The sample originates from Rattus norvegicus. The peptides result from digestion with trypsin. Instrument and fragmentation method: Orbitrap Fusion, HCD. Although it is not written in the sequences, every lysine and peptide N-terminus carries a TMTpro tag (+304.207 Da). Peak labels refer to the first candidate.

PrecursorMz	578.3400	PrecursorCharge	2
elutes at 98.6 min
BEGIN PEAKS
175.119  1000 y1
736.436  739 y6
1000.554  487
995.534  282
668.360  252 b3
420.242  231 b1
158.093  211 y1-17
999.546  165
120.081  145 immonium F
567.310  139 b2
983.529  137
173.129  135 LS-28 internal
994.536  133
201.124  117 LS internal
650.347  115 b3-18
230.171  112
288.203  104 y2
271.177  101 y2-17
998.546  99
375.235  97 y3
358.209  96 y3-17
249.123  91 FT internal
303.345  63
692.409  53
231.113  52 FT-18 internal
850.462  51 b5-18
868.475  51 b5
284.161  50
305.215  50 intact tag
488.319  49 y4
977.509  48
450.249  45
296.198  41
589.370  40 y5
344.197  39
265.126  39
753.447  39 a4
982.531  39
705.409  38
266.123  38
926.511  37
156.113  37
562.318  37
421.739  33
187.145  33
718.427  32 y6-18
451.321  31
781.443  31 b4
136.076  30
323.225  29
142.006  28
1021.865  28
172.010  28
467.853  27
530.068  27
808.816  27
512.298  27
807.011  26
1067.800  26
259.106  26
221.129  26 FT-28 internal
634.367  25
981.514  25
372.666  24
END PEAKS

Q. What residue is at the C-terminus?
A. That is arginine (R).

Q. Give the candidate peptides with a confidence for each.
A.
#1 DFTLSLR: 0.99

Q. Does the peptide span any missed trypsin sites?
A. It has none.

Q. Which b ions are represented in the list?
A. b1, b2, b3, b4 and b5.

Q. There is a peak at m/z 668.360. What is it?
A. Ion b3 is the peak at m/z 668.360: the first 3 residues (DFT), charge 1+.